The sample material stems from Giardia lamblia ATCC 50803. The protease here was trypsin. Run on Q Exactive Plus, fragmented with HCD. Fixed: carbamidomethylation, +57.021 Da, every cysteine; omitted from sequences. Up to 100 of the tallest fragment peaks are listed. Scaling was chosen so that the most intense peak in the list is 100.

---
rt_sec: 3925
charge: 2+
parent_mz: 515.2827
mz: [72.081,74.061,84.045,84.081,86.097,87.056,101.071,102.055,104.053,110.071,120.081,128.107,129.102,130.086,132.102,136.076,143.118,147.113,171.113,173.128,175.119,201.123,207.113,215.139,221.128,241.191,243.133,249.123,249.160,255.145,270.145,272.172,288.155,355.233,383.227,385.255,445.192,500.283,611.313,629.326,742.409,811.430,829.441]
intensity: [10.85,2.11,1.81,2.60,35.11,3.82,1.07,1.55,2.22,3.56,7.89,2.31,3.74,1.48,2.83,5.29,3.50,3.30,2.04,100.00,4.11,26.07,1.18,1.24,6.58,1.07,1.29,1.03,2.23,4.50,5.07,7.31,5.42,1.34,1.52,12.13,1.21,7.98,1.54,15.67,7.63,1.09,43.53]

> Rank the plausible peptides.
{"SISLEDLPR": "99%"}

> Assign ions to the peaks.
84.05 is immonium E-H2O; 86.10 is immonium L/I; 102.06 is immonium E; 173.13 is a2+; 175.12 is y1+; 201.12 is b2+; 215.14 is internal LE-CO; 243.13 is internal LE; 255.15 is y2-NH3+; 270.15 is b3-H2O+; 272.17 is y2+; 288.16 is b3+; 383.23 is b4-H2O+; 385.26 is y3+; 445.19 is internal SLED; 500.28 is y4+; 611.31 is y5-H2O+; 629.33 is y5+; 742.41 is y6+; 811.43 is y7-H2O+; 829.44 is y7+